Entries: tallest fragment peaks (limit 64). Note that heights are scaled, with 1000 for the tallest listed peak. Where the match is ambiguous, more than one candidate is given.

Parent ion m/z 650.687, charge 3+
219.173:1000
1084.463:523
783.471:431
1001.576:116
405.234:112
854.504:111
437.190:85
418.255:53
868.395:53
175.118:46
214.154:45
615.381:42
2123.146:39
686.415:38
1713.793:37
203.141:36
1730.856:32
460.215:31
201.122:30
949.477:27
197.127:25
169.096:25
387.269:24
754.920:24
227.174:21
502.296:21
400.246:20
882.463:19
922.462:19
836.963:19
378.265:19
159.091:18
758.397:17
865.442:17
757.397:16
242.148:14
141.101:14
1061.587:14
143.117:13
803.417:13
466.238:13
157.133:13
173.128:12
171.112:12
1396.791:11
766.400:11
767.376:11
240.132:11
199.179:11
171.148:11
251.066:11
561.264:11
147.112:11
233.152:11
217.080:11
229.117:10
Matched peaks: y1 = 175.118, y3 = 387.269, y4 = 502.296, y5 = 615.381, y6 = 686.415, y7 = 783.471, y8 = 854.504, y9 = 1001.576, b2 = 242.148, b8 = 949.477, a2 = 214.154, int APA = 240.132, int PSFQ = 460.215, int PSFQT = 561.264
Sequence: QLPSFQTFFAPALDVIR
Posterior probability: 0.99
PTMs: none
Monoisotopic mass: 1949.0411 Da
Measured neutral mass: 1949.039 Da

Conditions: The sample originates from Homo sapiens. Conditions of this sample: material: kidney glomeruli (laser-microdissected, FFPE biopsy); clinical group: membranous nephropathy. The enzyme used for digestion was trypsin. The measurements were made on Q Exactive.